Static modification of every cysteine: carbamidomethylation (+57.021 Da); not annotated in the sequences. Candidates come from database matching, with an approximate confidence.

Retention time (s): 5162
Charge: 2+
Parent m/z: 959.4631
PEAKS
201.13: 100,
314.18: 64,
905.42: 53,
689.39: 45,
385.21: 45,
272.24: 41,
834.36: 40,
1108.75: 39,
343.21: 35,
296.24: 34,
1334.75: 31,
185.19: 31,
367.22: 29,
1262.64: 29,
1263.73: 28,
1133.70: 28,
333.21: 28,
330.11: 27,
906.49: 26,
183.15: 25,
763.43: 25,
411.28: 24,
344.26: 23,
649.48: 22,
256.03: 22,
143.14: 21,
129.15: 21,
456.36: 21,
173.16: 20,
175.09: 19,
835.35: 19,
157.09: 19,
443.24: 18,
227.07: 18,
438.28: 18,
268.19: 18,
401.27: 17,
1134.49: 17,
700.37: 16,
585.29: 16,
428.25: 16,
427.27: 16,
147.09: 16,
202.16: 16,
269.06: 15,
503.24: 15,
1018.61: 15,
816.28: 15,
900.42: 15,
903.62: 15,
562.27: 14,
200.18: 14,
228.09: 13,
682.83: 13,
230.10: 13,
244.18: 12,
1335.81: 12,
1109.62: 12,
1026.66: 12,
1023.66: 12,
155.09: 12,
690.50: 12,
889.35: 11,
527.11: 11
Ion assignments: [(147.09, "y1"), (333.21, "y2"), (562.27, "y4"), (649.48, "y5"), (763.43, "y6"), (834.36, "y7"), (905.42, "y8"), (1018.61, "y9"), (1133.70, "y10"), (1262.64, "y11"), (201.13, "b2"), (314.18, "b3"), (385.21, "b4"), (456.36, "b5"), (585.29, "b6"), (900.42, "b9"), (129.15, "y1-H2O"), (443.24, "y3-H2O"), (183.15, "b2-H2O"), (296.24, "b3-H2O"), (367.22, "b4-H2O"), (438.28, "b5-H2O"), (173.16, "a2"), (428.25, "a5"), (835.35, "y7 13C"), (906.49, "y8 13C"), (1263.73, "y11 13C")]
Proposed sequence: EALAAEAEDIAANSTQWK, probability 0.99
Theoretical neutral mass: 1916.9116 Da
Mass error: +0.0 ppm
Bond coverage: 15 of 17
Protein: Uncharacterized protein MSMEG_2731/MSMEI_2664 (MSMEG_2731, A0QVX6)
Protein positions: 179-196
Species: Mycolicibacterium smegmatis
Measured neutral mass: 1916.912 Da

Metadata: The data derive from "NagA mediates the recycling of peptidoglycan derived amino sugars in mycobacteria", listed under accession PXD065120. Sample from Mycolicibacterium smegmatis. The sample: material: whole cells; medium: Middlebrook 7H9; time: mid-exponential phase (OD600 0.8); genotype: wild type. Digested with trypsin. The mass spectrometer used for acquisition was Orbitrap Fusion. Fragment tolerance: 0.5 m/z.